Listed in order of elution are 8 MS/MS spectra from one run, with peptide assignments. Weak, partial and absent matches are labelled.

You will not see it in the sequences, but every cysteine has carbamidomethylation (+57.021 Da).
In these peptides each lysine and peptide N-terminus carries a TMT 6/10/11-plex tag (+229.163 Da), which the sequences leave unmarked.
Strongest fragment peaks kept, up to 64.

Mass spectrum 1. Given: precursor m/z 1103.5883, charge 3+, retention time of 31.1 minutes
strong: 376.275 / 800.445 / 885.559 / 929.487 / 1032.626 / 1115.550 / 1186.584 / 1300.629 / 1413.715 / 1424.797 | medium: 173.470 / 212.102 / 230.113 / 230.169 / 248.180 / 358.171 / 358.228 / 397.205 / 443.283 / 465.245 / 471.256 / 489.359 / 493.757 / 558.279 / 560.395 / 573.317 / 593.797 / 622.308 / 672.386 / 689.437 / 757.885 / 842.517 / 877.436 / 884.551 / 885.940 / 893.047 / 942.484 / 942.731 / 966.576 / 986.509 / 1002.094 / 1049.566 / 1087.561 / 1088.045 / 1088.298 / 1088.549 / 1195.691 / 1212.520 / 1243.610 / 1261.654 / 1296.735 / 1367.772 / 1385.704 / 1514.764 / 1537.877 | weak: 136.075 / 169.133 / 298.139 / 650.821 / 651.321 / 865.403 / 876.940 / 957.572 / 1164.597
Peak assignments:
m/z 376.275: y1
m/z 489.359: y2
m/z 560.395: y3
m/z 689.437: y4
m/z 885.559: y6
m/z 443.283: y6++
m/z 1032.626: y7
m/z 1195.691: y8
m/z 1296.735: y9
m/z 1367.772: y10
m/z 1424.797: y11
m/z 1537.877: y12
m/z 358.228: b1
m/z 573.317: b3
m/z 672.386: b4
m/z 800.445: b5
m/z 929.487: b6
m/z 986.509: b7
m/z 1115.550: b8
m/z 1186.584: b9
m/z 1243.610: b10
m/z 1300.629: b11
m/z 1413.715: b12
m/z 1514.764: b13
m/z 1087.561: a8
m/z 212.102: internal TQ-H2O
m/z 230.113: internal TQ
m/z 358.171: internal TQQ
m/z 397.205: internal PVEA
m/z 471.256: internal ITQQ
m/z 136.075: imm Y
m/z 230.169: whole tag
Leading candidate: QTNVQEGEAGGITQQIGATYFPVEAIK with an M+1 precursor [almost certain]

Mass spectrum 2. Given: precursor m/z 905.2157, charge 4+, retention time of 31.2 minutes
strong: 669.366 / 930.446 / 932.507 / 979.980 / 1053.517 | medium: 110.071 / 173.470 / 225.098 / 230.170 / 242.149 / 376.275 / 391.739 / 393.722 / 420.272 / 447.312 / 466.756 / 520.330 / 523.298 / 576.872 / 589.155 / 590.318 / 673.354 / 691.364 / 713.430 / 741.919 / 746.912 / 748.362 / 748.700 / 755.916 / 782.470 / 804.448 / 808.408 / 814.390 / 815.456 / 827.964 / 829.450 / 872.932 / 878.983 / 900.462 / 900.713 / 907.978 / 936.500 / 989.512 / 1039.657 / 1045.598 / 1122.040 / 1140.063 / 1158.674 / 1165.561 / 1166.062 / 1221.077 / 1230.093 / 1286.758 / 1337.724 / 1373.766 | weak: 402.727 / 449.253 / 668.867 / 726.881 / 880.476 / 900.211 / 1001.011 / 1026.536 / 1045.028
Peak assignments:
m/z 376.275: y1
m/z 782.470: y4
m/z 391.739: y4++
m/z 449.253: y5++
m/z 1026.536: y6
m/z 1337.724: y9
m/z 669.366: y9++
m/z 726.881: y10++
m/z 808.408: y11++
m/z 872.932: y12++
m/z 930.446: y13++
m/z 979.980: y14++
m/z 1053.517: y15++
m/z 1122.040: y16++
m/z 748.362: y16+++
m/z 1165.561: y17++
m/z 590.318: b3
m/z 691.364: b4
m/z 804.448: b5
m/z 932.507: b6
m/z 1045.598: b7
m/z 1158.674: b8
m/z 1373.766: b10
m/z 755.916: b11++
m/z 829.450: b12++
m/z 878.983: b13++
m/z 936.500: b14++
m/z 1001.011: b15++
m/z 1140.063: b17++
m/z 880.476: y5-NH3
m/z 1221.077: y18-NH3++
m/z 673.354: b4-H2O
m/z 746.912: b11-H2O++
m/z 900.211: p-H2O++++
m/z 900.462: p-NH3++++
m/z 225.098: internal SH
m/z 242.149: internal IQ
m/z 110.071: imm H
m/z 230.170: whole tag
m/z 748.700: y16+++ isotope
m/z 900.713: p-NH3++++ isotope
m/z 1166.062: y17++ isotope
Leading candidate: SCLTIQLIQSHFVDEYDPTIEDSYRK with an M+2 precursor [almost certain]

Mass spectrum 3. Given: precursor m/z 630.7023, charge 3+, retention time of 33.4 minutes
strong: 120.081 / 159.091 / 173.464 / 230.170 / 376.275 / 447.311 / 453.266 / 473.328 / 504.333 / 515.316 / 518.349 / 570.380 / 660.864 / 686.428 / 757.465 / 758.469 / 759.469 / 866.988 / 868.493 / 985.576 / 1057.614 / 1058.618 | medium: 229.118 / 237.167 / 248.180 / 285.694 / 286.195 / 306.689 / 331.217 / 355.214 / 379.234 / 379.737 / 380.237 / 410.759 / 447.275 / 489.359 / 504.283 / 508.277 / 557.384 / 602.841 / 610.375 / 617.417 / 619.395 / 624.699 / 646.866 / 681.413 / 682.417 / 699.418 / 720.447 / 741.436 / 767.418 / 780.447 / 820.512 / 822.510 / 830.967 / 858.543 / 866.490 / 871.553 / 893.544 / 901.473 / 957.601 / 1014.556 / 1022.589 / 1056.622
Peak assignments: nothing assigned
Leading candidate: no confident match

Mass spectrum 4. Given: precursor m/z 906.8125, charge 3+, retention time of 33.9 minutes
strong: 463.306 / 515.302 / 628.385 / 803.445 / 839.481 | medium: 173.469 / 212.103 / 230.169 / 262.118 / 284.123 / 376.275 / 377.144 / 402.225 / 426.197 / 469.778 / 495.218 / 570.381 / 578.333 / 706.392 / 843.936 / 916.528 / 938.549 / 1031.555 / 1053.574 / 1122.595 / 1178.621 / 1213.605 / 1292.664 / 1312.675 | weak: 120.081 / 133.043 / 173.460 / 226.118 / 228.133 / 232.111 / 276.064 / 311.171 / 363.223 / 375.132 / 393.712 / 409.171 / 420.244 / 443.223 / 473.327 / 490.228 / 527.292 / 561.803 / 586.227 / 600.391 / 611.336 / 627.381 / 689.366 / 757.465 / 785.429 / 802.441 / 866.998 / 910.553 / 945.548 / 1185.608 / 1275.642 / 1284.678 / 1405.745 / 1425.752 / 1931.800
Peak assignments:
m/z 376.275: y1
m/z 463.306: y2
m/z 578.333: y3
m/z 706.392: y4
m/z 803.445: y5
m/z 402.225: y5++
m/z 916.528: y6
m/z 1031.555: y7
m/z 1178.621: y8
m/z 1292.664: y9
m/z 1405.745: y10
m/z 515.302: b3
m/z 628.385: b4
m/z 839.481: b6
m/z 938.549: b7
m/z 1053.574: b8
m/z 1213.605: b9
m/z 1312.675: b10
m/z 1425.752: b11
m/z 689.366: y4-NH3
m/z 785.429: y5-H2O
m/z 393.712: y5-NH3++
m/z 1275.642: y9-NH3
m/z 600.391: a4
m/z 910.553: a7
m/z 1185.608: a9
m/z 1284.678: a10
m/z 212.103: internal PN
m/z 226.118: internal PQ
m/z 228.133: internal LN
m/z 262.118: internal NF
m/z 276.064: internal DC
m/z 311.171: internal PNV
m/z 375.132: internal VDC
m/z 377.144: internal NFD
m/z 426.197: internal PNVD
m/z 490.228: internal LNFD
m/z 586.227: internal PNVDC
m/z 120.081: imm F
m/z 133.043: imm C(cam)
m/z 230.169: whole tag
Leading candidate: GLDIPNVDCVLNFDLPQDSK with an M+1 precursor [almost certain]

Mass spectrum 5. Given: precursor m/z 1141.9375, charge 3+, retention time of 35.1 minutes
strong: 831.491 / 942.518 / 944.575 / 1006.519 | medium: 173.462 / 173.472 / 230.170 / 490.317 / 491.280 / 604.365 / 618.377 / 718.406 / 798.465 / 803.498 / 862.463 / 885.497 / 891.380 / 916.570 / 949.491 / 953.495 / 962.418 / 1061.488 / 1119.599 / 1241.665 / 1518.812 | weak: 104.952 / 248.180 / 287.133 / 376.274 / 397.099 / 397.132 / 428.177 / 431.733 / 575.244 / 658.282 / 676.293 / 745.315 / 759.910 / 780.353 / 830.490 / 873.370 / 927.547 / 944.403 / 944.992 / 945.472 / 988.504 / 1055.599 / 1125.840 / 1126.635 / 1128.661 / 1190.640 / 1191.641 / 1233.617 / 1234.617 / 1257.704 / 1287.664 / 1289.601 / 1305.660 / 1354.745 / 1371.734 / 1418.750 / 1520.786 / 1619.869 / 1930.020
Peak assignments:
m/z 376.274: y1
m/z 490.317: y2
m/z 618.377: y3
m/z 862.463: y5
m/z 431.733: y5++
m/z 949.491: y6
m/z 1006.519: y7
m/z 1119.599: y8
m/z 1190.640: y9
m/z 1305.660: y10
m/z 1418.750: y11
m/z 491.280: b2
m/z 604.365: b3
m/z 718.406: b4
m/z 831.491: b5
m/z 944.575: b6
m/z 1128.661: b8
m/z 1257.704: b9
m/z 1371.734: b10
m/z 1518.812: b11
m/z 1619.869: b12
m/z 798.465: y5-CH4SO
m/z 885.497: y6-CH4SO
m/z 942.518: y7-CH4SO
m/z 988.504: y7-H2O
m/z 1055.599: y8-CH4SO
m/z 1126.635: y9-CH4SO
m/z 1241.665: y10-CH4SO
m/z 1287.664: y10-H2O
m/z 1354.745: y11-CH4SO
m/z 927.547: b6-NH3
m/z 803.498: a5
m/z 287.133: internal SQA
m/z 428.177: internal PSEN
m/z 575.244: internal PSENF
m/z 676.293: internal PSENFT
m/z 230.170: whole tag
m/z 1191.641: y9 isotope
Leading candidate: NFINLIPSENFTSQAVLDALGSPM[Oxidation]QNK with an M+1 precursor [almost certain]

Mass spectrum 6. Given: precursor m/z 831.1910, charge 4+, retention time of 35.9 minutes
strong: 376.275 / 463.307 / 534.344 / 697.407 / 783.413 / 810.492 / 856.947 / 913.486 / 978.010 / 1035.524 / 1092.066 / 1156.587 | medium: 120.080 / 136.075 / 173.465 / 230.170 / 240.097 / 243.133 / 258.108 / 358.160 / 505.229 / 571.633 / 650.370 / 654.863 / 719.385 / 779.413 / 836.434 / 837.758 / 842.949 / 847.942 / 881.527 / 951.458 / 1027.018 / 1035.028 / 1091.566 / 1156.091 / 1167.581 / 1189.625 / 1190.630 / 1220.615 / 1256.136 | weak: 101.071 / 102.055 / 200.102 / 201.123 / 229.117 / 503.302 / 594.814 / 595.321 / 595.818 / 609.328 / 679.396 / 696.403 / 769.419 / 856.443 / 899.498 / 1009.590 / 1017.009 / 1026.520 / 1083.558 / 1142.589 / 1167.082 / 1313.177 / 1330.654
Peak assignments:
m/z 376.275: y1
m/z 463.307: y2
m/z 534.344: y3
m/z 697.407: y4
m/z 810.492: y5
m/z 881.527: y6
m/z 1009.590: y7
m/z 503.302: b3
m/z 650.370: b4
m/z 779.413: b5
m/z 836.434: b6
m/z 951.458: b7
m/z 654.863: b8++
m/z 719.385: b9++
m/z 783.413: b10++
m/z 856.947: b11++
m/z 913.486: b12++
m/z 978.010: b13++
m/z 1035.524: b14++
m/z 1092.066: b15++
m/z 1156.587: b16++
m/z 1220.615: b17++
m/z 1256.136: b18++
m/z 679.396: y4-H2O
m/z 847.942: b11-H2O++
m/z 1026.520: b14-H2O++
m/z 1027.018: b14-NH3++
m/z 1083.558: b15-NH3++
m/z 200.102: internal QA
m/z 201.123: internal DL-CO
m/z 229.117: internal DL
m/z 240.097: internal EQ-H2O
m/z 243.133: internal LE
m/z 258.108: internal EQ
m/z 358.160: internal LED
m/z 505.229: internal FLED
m/z 101.071: imm Q
m/z 102.055: imm E
m/z 120.080: imm F
m/z 136.075: imm Y
m/z 230.170: whole tag
Leading candidate: ATTFEGN[Deamidated]KEQFLEDLEQALYASK with an M+1 precursor [highly likely]

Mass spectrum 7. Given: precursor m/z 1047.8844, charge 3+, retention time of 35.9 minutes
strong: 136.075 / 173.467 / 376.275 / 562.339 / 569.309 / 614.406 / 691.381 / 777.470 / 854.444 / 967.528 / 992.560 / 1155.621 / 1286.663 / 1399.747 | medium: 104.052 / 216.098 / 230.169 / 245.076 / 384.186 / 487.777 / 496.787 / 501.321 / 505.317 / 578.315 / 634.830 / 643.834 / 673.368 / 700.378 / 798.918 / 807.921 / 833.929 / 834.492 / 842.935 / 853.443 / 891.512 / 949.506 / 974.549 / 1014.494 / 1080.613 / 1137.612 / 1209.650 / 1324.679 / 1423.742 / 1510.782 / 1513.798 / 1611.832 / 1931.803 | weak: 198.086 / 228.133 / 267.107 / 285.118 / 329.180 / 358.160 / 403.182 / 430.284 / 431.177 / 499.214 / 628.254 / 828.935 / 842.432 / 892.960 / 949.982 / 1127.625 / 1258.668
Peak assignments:
m/z 376.275: y1
m/z 505.317: y2
m/z 562.339: y3
m/z 691.381: y4
m/z 854.444: y5
m/z 967.528: y6
m/z 1080.613: y7
m/z 1209.650: y8
m/z 1324.679: y9
m/z 1423.742: y10
m/z 1510.782: y11
m/z 1611.832: y12
m/z 430.284: b2
m/z 501.321: b3
m/z 614.406: b4
m/z 777.470: b5
m/z 834.492: b6
m/z 891.512: b7
m/z 992.560: b8
m/z 1155.621: b9
m/z 673.368: y4-H2O
m/z 974.549: b8-H2O
m/z 1137.612: b9-H2O
m/z 1127.625: a9
m/z 198.086: internal NT-H2O
m/z 216.098: internal NT
m/z 228.133: internal LN
m/z 245.076: internal DE
m/z 329.180: internal LNT
m/z 358.160: internal DEI
m/z 403.182: internal TSVD
m/z 431.177: internal SVDE
m/z 104.052: imm M
m/z 136.075: imm Y
m/z 230.169: whole tag
Leading candidate: LSAIYGGTYM[Oxidation]LNTSVDEIIYEGEK with an M+1 precursor [highly likely] or LSAIYGGTYM[Oxidation]LN[Deamidated]TSVDEIIYEGEK [less likely]
Deamidation and a 13C precursor both add about 1 Da.

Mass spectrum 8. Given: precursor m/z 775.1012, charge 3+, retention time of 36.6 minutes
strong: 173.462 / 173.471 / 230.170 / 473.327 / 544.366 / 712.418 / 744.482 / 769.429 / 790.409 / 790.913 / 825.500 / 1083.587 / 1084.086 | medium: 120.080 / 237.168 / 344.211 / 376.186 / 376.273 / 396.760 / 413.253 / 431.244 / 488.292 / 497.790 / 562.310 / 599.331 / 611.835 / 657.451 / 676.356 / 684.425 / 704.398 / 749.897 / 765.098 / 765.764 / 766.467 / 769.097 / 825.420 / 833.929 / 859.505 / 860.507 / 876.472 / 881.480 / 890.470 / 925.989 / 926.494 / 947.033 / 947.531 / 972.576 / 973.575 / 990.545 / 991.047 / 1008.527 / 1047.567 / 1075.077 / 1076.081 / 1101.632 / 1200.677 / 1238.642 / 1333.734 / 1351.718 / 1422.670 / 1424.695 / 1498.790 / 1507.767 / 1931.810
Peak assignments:
m/z 376.273: y1
m/z 473.327: y2
m/z 237.168: y2++
m/z 544.366: y3
m/z 657.451: y4
m/z 744.482: y5
m/z 859.505: y6
m/z 562.310: y8++
m/z 1238.642: y9
m/z 676.356: y10++
m/z 1498.790: y11
m/z 749.897: y11++
m/z 947.033: y15++
m/z 990.545: y16++
m/z 344.211: b1
m/z 431.244: b2
m/z 599.331: b4
m/z 712.418: b5
m/z 825.500: b6
m/z 972.576: b7
m/z 1200.677: b9
m/z 1351.718: b10
m/z 1333.734: y10-H2O
m/z 684.425: a5
m/z 769.097: p-H2O+++
m/z 769.429: p-NH3+++
m/z 376.186: internal FID
m/z 120.080: imm F
m/z 230.170: whole tag
m/z 947.531: y15++ isotope
m/z 973.575: b7 isotope
m/z 991.047: y16++ isotope
Leading candidate: NSPAIIFIDEIDSIAPK with a sodium ion in place of a proton (+21.982 Da) (unlocalised) [highly likely]

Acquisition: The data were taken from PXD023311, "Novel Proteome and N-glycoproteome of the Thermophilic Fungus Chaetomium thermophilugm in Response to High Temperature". This one is from Thermochaetoides thermophila. The proteins were cleaved with trypsin. Tandem mass spectra were obtained on Q Exactive Plus by means of HCD fragmentation.